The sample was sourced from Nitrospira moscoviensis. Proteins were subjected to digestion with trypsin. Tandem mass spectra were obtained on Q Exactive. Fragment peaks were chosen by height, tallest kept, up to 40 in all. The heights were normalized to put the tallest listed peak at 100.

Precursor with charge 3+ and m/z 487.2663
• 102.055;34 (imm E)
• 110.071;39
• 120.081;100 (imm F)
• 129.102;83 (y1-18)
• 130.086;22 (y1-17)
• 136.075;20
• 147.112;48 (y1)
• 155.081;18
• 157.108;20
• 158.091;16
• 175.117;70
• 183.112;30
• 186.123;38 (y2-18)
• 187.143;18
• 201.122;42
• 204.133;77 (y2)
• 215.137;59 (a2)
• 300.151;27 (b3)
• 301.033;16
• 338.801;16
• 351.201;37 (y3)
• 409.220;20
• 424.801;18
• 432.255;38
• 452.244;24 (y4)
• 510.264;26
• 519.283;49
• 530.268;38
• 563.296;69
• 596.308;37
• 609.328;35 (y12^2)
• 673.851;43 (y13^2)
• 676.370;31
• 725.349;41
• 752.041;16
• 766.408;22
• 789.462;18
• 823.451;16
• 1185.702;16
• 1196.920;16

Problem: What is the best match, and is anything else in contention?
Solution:
* IEGGRIPDVATFGK	high

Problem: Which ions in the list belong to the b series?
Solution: b3.

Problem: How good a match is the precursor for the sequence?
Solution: The theoretical m/z is 487.2683, which gives an error of -4.1 ppm.

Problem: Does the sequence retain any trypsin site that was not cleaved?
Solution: Count: 1. Location: after R5.